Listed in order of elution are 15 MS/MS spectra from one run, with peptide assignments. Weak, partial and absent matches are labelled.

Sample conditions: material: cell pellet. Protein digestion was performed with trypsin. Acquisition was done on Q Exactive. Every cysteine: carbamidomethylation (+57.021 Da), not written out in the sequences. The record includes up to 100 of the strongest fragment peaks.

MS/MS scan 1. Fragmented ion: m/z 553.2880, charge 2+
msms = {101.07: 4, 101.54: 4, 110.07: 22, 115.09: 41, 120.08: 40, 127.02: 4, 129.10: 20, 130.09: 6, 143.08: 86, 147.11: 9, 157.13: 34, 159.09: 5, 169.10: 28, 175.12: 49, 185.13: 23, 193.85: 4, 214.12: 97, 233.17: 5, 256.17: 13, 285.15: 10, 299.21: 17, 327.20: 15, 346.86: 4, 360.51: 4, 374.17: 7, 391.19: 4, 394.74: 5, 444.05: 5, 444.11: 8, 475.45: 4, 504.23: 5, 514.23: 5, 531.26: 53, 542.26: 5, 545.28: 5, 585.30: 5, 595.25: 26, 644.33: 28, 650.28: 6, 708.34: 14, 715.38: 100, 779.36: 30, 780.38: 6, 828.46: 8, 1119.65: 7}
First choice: AAAIAIGM[Oxidation]TDR - secure, 99%
Order not shown by the fragments: G7-M8, T9-D10
Identified fragments:
- 715.38: b(8)
- 214.12: b(3)
- 143.08: b(2)
- 531.26: y(5)-CH4SO
- 175.12: y(1)
- 115.09: a(2)
- 157.13: internal AI-CO
- 779.36: y(7)
- 595.25: y(5)
- 185.13: internal AI
- 299.21: a(4)
- 327.20: b(4)
- 708.34: y(6)
- 256.17: internal AAI
- 828.46: y(8)-CH4SO
- 374.17: y(3)-NH3
- 391.19: y(3)

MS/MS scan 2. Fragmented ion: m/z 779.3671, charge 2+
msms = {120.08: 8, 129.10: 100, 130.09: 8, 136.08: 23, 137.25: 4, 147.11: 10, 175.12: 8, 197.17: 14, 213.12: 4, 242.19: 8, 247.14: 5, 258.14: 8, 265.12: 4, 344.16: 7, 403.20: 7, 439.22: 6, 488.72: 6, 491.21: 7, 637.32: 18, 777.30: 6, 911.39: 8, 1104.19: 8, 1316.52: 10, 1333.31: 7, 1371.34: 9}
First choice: KIEFENCPTYEK - probable, 90%
Order not shown by the fragments: K1-I2, E3-E5, N6-C7, P8-T9, Y10-E11
Identified fragments:
- 129.10: y(1)-H2O
- 136.08: Imm-Y
- 637.32: y(5)
- 147.11: y(1)
- 1316.52: y(10)
- 120.08: Imm-F
- 911.39: y(7)
- 130.09: y(1)-NH3
- 242.19: b(2)
- 258.14: y(2)-H2O
- 491.21: internal PTYE
- 439.22: y(3)

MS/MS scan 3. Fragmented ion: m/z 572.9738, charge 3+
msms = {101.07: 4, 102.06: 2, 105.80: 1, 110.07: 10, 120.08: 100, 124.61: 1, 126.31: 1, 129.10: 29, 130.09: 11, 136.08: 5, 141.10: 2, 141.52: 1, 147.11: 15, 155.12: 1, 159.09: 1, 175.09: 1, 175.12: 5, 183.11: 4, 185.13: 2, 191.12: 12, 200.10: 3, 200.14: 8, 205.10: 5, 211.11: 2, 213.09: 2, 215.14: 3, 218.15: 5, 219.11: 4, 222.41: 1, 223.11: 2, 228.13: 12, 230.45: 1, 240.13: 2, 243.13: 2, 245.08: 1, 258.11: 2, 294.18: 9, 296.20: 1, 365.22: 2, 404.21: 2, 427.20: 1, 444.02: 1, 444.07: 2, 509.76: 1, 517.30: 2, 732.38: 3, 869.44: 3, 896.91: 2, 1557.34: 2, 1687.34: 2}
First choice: LNIAADIHHTNIGEAK - probable, 90%
Order not shown by the fragments: L1-N2, I3-H8, T10-N11, G13-E14
Identified fragments:
- 129.10: y(1)-H2O
- 147.11: y(1)
- 228.13: b(2)
- 130.09: y(1)-NH3
- 110.07: Imm-H
- 200.14: a(2)
- 218.15: y(2)
- 869.44: y(8)
- 732.38: y(7)
- 211.11: b(2)-NH3
- 102.06: Imm-E
- 258.11: internal AAD
- 517.30: y(5)
- 404.21: y(4)

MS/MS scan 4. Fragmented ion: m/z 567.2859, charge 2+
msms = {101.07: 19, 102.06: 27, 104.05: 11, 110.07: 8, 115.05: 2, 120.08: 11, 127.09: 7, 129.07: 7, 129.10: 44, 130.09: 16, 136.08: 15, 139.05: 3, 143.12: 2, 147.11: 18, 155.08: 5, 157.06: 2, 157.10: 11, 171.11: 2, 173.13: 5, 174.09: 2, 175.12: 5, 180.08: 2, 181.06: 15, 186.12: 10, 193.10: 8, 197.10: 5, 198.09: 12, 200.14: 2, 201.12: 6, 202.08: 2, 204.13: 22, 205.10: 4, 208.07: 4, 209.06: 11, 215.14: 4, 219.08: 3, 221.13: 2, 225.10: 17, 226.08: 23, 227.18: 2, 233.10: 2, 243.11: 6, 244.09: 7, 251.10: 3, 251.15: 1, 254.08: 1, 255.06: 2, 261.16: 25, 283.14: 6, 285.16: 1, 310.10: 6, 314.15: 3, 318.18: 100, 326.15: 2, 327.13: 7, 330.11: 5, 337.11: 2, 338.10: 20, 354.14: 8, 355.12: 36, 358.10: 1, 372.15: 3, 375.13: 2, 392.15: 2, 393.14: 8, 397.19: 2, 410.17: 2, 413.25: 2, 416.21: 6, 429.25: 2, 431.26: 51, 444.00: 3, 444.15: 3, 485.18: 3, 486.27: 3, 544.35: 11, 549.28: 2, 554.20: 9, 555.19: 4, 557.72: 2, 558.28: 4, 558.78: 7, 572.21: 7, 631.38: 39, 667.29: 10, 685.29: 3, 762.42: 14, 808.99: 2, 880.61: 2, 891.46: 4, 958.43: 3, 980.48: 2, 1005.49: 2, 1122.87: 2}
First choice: QNEMSIIGGGK - secure, 99%
Order not shown by the fragments: Q1-N2
Identified fragments:
- 318.18: y(4)
- 431.26: y(5)
- 129.10: y(1)-H2O
- 631.38: y(7)
- 355.12: b(3)-NH3
- 102.06: Imm-E
- 261.16: y(3)
- 226.08: b(2)-NH3
- 204.13: y(2)
- 101.07: a(1)
- 147.11: y(1)
- 225.10: b(2)-H2O
- 130.09: y(1)-NH3
- 762.42: y(8)
- 104.05: Imm-M
- 544.35: y(6)
- 186.12: y(2)-H2O
- 354.14: b(3)-H2O
- 572.21: b(5)-H2O
- 558.78: parent-NH3 2+
- 244.09: internal NE
- 243.11: b(2)
- 201.12: internal SI
- 173.13: internal SI-CO
- 891.46: y(9)
- 558.28: parent-H2O 2+
- 685.29: b(6)-H2O
- 372.15: b(3)
- 485.18: b(4)-H2O
- 219.08: internal MS
- 115.05: internal GG
- 375.13: internal NEM
- 171.11: internal IG
- 143.12: internal IG-CO
- 227.18: internal II
- 285.16: internal IGGG

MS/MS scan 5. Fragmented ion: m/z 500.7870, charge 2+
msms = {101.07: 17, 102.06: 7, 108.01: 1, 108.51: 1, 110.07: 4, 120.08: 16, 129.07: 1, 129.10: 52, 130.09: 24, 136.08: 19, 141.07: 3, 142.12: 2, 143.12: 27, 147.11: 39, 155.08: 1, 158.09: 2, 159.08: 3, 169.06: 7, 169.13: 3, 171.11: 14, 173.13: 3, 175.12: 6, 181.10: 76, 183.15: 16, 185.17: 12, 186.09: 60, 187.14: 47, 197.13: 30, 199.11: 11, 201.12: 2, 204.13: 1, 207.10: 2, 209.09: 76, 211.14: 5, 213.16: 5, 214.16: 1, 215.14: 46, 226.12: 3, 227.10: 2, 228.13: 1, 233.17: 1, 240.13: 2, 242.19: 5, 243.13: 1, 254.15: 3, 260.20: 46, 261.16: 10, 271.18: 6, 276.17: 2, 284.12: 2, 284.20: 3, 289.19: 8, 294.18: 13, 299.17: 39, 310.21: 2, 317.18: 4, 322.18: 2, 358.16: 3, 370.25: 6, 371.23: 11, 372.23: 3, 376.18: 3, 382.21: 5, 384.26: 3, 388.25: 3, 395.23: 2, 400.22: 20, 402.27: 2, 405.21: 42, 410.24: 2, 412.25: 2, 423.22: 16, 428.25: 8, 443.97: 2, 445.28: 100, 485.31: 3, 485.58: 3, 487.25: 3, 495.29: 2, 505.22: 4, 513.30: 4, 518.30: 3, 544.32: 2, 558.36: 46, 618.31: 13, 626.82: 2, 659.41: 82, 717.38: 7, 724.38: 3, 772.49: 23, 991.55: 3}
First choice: GIIVLEDNK - probable, 90%
Order not shown by the fragments: G1-I2
Identified fragments:
- 129.10: y(1)-H2O
- 147.11: y(1)
- 143.12: a(2)
- 130.09: y(1)-NH3
- 171.11: b(2)
- 618.31: y(5)
- 261.16: y(2)
- 717.38: y(6)
- 102.06: Imm-E
- 505.22: y(4)
- 376.18: y(3)
- 284.20: b(3)
Apparently also in the isolation window: EPITLGQIK, charge 2, m/z 499.80; its peaks: b(2) 227.10, y(2) 260.20, y(3) 388.25, y(4) 445.28, y(5) 558.36, y(6) 659.41, y(7) 772.49

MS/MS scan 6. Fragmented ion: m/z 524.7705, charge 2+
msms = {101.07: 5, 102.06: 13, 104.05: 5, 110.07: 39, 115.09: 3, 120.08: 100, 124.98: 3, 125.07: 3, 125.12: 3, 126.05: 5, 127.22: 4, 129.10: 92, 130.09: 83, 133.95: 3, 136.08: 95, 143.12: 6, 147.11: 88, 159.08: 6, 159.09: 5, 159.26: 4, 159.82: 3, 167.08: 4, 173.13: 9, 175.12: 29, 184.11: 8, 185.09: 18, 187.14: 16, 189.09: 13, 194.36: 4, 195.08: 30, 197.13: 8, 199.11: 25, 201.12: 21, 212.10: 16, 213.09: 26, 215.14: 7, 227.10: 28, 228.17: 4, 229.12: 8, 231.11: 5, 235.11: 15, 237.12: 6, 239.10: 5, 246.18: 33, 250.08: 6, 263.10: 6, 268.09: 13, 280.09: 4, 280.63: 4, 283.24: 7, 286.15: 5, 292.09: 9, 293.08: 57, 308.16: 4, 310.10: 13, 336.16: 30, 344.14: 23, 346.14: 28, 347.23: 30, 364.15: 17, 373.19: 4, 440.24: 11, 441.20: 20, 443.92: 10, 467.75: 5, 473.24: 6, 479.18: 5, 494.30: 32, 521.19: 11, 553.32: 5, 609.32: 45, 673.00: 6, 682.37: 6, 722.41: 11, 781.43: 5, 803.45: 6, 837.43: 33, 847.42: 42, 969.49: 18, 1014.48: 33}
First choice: NPDIDFTVK - secure, 99%
Order not shown by the fragments: none
Identified fragments:
- 120.08: Imm-F
- 129.10: y(1)-H2O
- 147.11: y(1)
- 130.09: y(1)-NH3
- 609.32: y(5)
- 246.18: y(2)
- 837.43: y(7)
- 494.30: y(4)
- 347.23: y(3)
- 195.08: b(2)-NH3
- 344.14: internal DID
- 441.20: internal PDID
- 364.15: internal DFT
- 212.10: b(2)
- 310.10: b(3)-NH3
- 722.41: y(6)
- 184.11: a(2)
- 467.75: y(8) 2+
- 228.17: y(2)-H2O

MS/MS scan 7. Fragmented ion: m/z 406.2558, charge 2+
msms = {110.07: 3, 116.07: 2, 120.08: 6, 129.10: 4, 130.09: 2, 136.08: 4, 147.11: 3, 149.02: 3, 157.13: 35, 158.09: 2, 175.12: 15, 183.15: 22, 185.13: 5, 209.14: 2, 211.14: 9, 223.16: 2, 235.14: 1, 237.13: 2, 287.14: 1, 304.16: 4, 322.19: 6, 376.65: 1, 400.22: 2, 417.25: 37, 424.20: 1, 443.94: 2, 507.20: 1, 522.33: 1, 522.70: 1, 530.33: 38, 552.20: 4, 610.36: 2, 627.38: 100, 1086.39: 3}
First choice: ALPIIER - favoured, 75%; AIPLLER - outside chance, 25%
Identified fragments (best match):
- 627.38: y(5)
- 530.33: y(4)
- 417.25: y(3)
- 157.13: a(2)
- 183.15: internal LP-CO
- 175.12: y(1)
- 211.14: internal LP
- 185.13: b(2)
- 304.16: y(2)
- 610.36: y(5)-NH3
- 400.22: y(3)-NH3
- 158.09: y(1)-NH3
- 287.14: y(2)-NH3

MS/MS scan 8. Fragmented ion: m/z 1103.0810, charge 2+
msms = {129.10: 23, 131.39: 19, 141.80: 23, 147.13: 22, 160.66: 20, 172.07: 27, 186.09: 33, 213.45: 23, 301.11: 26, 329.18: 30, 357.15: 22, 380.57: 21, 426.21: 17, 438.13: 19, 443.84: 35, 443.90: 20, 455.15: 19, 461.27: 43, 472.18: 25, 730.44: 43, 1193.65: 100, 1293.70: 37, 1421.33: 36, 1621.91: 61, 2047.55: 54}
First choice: GNNADITVQVGYKDGVIQSVK - probable, 90%
Order not shown by the fragments: G1-N2, N3-A4, I6-V10, G11-D14, G15-I17, Q18-K21
Identified fragments:
- 1193.65: y(11)
- 461.27: y(4)
- 730.44: y(7)
- 329.18: internal TVQ
- 172.07: b(2)
- 301.11: internal NAD
- 472.18: b(5)
- 129.10: y(1)-H2O
- 357.15: b(4)
- 455.15: b(5)-NH3

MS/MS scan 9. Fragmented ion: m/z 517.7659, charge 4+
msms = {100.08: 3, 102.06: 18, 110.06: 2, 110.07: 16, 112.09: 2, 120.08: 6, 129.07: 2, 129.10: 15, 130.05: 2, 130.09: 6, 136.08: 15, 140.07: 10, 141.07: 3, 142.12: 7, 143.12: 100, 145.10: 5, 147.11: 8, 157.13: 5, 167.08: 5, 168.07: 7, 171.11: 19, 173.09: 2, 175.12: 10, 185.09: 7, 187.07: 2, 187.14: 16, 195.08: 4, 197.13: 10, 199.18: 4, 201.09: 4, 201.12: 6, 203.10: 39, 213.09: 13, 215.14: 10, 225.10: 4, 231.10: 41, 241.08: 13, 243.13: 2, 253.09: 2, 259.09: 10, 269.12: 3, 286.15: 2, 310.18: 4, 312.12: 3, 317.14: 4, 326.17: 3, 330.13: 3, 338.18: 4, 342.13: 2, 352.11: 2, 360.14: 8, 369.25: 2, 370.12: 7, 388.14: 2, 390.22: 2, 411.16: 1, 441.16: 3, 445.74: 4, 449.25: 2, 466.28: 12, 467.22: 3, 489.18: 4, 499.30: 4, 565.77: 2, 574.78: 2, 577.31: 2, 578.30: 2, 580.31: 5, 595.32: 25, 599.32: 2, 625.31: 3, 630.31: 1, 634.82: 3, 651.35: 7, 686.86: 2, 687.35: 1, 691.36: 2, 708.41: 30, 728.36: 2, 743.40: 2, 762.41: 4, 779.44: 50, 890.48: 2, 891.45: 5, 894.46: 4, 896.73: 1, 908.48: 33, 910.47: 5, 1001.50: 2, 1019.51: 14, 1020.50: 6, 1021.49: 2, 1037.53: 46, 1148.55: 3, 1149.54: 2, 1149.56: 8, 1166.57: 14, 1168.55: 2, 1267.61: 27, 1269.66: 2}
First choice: ATGESHILLHDTWFERR - probable, 90%
Order not shown by the fragments: A1-T2, G3-H6, L9-D11, T12-R16
Identified fragments:
- 102.06: Imm-E
- 110.07: Imm-H
- 175.12: y(1)
- 120.08: Imm-F
- 145.10: a(2)
- 894.46: y(6)
- 686.86: y(10) 2+
- 743.40: y(11) 2+
- 112.09: Imm-R-NH3
- 173.09: b(2)
- 630.31: y(9) 2+
Apparently also in the isolation window: GLITEEEALERYK, charge 3, m/z 517.61; its peaks: y(1) 147.11, b(2) 171.11, y(2) 310.18, y(3) 466.28, y(4) 595.32, y(5) 708.41, y(6) 779.44, y(7) 908.48, y(8) 1037.53, y(9) 1166.57, y(10) 1267.61

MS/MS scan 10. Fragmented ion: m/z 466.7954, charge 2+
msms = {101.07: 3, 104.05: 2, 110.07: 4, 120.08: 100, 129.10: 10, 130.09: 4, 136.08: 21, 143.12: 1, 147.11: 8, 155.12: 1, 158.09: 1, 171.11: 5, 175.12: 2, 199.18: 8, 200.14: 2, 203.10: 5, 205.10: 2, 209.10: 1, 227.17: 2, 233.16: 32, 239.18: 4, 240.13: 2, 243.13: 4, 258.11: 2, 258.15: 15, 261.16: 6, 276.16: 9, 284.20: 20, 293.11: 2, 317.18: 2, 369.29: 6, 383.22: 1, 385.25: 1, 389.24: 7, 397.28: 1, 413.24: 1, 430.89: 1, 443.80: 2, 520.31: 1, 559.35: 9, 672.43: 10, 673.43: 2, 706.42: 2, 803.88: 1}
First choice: FLIGLIEK - secure, 99%
Order not shown by the fragments: F1-L2, G4-L5
Identified fragments:
- 120.08: Imm-F
- 233.16: a(2)
- 284.20: internal LIG
- 258.15: y(2)-H2O
- 129.10: y(1)-H2O
- 672.43: y(6)
- 276.16: y(2)
- 559.35: y(5)
- 199.18: internal LI-CO
- 147.11: y(1)
- 389.24: y(3)
- 261.16: b(2)
- 171.11: internal IG
- 130.09: y(1)-NH3
- 243.13: internal IE
- 227.17: internal LI
- 143.12: internal IG-CO
- 397.28: internal LIGL
- 413.24: internal GLIE

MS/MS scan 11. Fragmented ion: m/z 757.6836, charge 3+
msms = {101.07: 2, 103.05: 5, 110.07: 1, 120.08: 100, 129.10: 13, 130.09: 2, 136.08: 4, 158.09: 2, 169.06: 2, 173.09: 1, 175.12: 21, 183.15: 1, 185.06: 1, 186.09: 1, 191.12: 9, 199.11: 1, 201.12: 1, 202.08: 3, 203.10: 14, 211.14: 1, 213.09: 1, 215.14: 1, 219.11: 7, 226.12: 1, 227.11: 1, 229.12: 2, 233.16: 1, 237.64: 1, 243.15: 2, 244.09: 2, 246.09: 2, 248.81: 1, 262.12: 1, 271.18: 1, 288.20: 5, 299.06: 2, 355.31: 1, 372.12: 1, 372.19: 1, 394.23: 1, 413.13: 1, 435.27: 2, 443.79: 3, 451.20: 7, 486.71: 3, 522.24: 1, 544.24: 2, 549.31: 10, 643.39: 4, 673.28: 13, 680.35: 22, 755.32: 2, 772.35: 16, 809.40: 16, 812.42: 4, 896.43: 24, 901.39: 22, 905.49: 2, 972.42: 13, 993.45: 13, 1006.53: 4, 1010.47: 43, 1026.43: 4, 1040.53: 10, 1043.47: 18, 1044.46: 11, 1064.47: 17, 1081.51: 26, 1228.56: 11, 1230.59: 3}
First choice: KNEGDEVEAAFANSEMNFIR - secure, 99%
Order not shown by the fragments: K1-N2, G4-D5
Identified fragments:
- 120.08: Imm-F
- 1010.47: y(8)
- 1081.51: y(9)
- 896.43: y(7)
- 901.39: b(8)
- 680.35: y(5)
- 175.12: y(1)
- 1043.47: b(10)
- 1064.47: y(9)-NH3
- 809.40: y(6)
- 772.35: b(7)
- 972.42: b(9)
- 673.28: b(6)
- 993.45: y(8)-NH3
- 1228.56: y(10)
- 549.31: y(4)
- 191.12: internal AF-CO
- 451.20: b(8) 2+
- 219.11: internal AF
- 288.20: y(2)
- 1026.43: b(10)-NH3
- 486.71: b(9) 2+
- 202.08: internal NS
- 435.27: y(3)
- 158.09: y(1)-NH3
- 544.24: b(5)
- 244.09: internal NE
- 755.32: b(7)-NH3
- 243.15: b(2)
- 246.09: internal MN
- 372.19: b(3)
- 186.09: internal AN
- 522.24: b(10) 2+
- 271.18: y(2)-NH3
- 262.12: internal NF
- 226.12: b(2)-NH3
Apparently also in the isolation window: IDNLRAEIDPETFDQLNIR, charge 3, m/z 758.06; its peaks: y(5) 643.39, b(7) 812.42, y(7) 905.49, y(8) 1006.53, b(9) 1040.53

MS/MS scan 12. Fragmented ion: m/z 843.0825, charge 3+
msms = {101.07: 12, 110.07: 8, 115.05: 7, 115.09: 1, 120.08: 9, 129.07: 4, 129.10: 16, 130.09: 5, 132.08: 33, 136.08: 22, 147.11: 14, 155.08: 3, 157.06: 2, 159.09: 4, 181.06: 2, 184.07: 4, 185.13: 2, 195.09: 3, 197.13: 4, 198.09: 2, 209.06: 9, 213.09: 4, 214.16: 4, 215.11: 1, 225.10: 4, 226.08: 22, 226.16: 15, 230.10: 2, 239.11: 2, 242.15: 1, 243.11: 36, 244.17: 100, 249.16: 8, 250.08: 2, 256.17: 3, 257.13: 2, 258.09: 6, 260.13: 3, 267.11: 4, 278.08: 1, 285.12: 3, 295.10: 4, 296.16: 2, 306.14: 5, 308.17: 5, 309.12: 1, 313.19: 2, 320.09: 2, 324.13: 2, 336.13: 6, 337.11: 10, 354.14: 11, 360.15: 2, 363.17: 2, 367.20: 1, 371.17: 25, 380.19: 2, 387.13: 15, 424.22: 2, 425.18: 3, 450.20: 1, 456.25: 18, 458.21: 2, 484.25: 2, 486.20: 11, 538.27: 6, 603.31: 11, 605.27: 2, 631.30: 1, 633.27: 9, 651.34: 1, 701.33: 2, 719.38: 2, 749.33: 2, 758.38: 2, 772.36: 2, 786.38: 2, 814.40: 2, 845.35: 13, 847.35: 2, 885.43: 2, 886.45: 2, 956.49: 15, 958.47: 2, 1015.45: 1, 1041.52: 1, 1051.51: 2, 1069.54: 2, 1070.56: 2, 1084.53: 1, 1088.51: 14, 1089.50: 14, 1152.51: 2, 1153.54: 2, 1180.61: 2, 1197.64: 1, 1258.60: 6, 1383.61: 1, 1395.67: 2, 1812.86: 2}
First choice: NQQIAAYLTEHGIPCEVFPDPK - probable, 90%
Order not shown by the fragments: N1-Q2, A5-E10, H11-I13, P14-V17, P19-D20
Identified fragments:
- 244.17: y(2)
- 243.11: b(2)
- 371.17: b(3)
- 226.08: b(2)-NH3
- 136.08: Imm-Y
- 456.25: y(4)
- 129.10: y(1)-H2O
- 387.13: internal PCE
- 226.16: y(2)-H2O
- 147.11: y(1)
- 1088.51: y(9)
- 101.07: Imm-Q
- 486.20: internal PCEV
- 354.14: b(3)-NH3
- 603.31: y(5)
- 633.27: internal PCEVF
- 120.08: Imm-F
- 110.07: Imm-H
- 538.27: b(5)-NH3
- 258.09: internal PC
- 130.09: y(1)-NH3
- 308.17: internal HGI
- 306.14: internal AAY
- 214.16: internal QI-CO
- 213.09: internal PD
- 267.11: internal EH
- 225.10: b(2)-H2O
- 425.18: internal TEHG
- 256.17: internal IAA
- 195.09: internal HG
- 185.13: internal IA
- 484.25: b(4)
- 1395.67: y(12)
- 324.13: internal EHG
- 814.40: y(7)-NH3
- 257.13: internal QQ
- 313.19: internal QIA
- 230.10: internal PC-CO
- 360.15: internal FPD
- 239.11: internal EH-CO
- 772.36: b(7)-NH3
- 215.11: a(2)
- 242.15: internal QI

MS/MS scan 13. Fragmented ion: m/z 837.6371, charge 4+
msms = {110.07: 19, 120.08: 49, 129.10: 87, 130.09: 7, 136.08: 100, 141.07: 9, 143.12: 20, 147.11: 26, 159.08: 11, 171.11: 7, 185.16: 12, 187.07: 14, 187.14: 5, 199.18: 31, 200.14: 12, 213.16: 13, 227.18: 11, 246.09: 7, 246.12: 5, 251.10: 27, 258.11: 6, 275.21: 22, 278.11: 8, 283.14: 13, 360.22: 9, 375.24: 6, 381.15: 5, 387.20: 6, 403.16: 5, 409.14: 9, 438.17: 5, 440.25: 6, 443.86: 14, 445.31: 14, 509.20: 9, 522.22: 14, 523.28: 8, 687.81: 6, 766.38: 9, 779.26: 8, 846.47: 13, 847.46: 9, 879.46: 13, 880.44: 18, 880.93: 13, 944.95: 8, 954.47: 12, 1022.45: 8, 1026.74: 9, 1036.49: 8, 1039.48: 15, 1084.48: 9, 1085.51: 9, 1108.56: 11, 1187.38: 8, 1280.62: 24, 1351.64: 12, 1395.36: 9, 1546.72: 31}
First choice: ADAEMM[Oxidation]NITGIDYFTLGNHEFDTGNEGLKK - uncertain, 45%; ADAEM[Oxidation]MNITGIDYFTLGNHEFDTGNEGLKK - uncertain, 45%
Identified fragments (best match):
- 136.08: Imm-Y
- 129.10: y(1)-H2O
- 120.08: Imm-F
- 147.11: y(1)
- 275.21: y(2)
- 110.07: Imm-H
- 880.44: y(16) 2+
- 187.07: b(2)
- 445.31: y(4)
- 846.47: y(8)
- 159.08: a(2)
- 1108.56: y(10)
- 779.26: b(7)
- 130.09: y(1)-NH3
- 258.11: b(3)

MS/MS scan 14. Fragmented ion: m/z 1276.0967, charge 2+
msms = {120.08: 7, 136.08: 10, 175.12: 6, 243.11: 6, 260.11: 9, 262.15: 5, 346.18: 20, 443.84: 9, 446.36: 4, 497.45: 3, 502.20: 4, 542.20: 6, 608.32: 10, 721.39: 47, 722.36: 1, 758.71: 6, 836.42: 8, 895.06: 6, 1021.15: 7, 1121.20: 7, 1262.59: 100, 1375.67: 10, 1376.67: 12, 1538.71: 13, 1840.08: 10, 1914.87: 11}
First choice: YSIMQNEFYIPEAEDIAFQSR - probable, 90%
Order not shown by the fragments: Y1-F8, P11-E14, A17-Q19
Identified fragments:
- 1262.59: y(11)
- 721.39: y(6)
- 346.18: b(3)-H2O
- 1538.71: y(13)
- 1376.67: y(12) isotope
- 608.32: y(5)
- 136.08: Imm-Y
- 1375.67: y(12)
- 260.11: internal MQ
- 836.42: y(7)
- 120.08: Imm-F
- 175.12: y(1)
- 243.11: internal QN
- 262.15: y(2)

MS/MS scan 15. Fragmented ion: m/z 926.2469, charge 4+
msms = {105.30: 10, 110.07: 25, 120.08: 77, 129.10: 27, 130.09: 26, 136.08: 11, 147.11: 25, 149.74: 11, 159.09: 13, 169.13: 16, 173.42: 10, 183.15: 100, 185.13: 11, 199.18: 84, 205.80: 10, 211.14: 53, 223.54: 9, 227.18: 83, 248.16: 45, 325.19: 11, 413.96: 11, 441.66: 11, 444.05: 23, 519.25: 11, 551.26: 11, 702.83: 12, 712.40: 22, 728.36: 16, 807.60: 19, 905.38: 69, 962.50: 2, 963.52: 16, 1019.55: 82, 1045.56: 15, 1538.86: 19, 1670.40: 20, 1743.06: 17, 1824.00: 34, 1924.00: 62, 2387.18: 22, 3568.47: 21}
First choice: ILVGGISHESNSFNPIITGINDFVVFRGEEVLTK - uncertain, 60%
Identified fragments:
- 199.18: a(2)
- 227.18: b(2)
- 120.08: Imm-F
- 1924.00: y(17)
- 248.16: y(2)
- 129.10: y(1)-H2O
- 130.09: y(1)-NH3
- 147.11: y(1)
- 110.07: Imm-H
- 712.40: y(12) 2+
- 728.36: b(14) 2+
- 325.19: internal NPI
- 962.50: y(17) 2+